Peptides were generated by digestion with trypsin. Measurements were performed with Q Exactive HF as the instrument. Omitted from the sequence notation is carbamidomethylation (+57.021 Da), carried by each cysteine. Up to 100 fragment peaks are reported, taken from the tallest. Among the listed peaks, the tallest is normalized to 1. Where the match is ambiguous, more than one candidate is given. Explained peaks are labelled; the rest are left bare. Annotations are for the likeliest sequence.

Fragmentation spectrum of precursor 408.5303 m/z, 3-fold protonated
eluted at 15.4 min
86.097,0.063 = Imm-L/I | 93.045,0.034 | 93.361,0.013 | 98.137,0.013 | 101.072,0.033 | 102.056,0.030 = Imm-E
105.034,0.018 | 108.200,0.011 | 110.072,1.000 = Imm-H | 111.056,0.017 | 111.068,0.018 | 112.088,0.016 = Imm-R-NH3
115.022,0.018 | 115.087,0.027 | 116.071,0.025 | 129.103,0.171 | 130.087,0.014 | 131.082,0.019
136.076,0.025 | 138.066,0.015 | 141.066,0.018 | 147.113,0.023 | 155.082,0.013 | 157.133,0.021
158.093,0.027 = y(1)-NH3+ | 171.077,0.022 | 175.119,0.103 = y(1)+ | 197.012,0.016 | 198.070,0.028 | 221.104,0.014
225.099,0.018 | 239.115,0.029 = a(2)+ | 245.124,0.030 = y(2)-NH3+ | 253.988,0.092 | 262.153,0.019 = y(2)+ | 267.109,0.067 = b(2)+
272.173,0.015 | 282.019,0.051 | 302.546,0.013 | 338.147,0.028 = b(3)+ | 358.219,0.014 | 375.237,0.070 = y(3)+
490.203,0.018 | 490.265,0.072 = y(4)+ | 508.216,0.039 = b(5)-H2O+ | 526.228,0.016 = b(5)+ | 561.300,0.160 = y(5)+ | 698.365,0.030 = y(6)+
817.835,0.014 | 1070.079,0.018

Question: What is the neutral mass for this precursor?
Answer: Applying (m/z − 1.00728) × 3 yields 1222.569 Da.

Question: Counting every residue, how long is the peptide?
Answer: Residues: 11.

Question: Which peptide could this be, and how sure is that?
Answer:
  HEASTHADISR - 0.99

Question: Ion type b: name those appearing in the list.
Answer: b2, b3 and b5.

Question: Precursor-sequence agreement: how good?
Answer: m/z (calc) = 408.5303; error = 0.0 ppm.

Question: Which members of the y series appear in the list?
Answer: y1, y2, y3, y4, y5 and y6.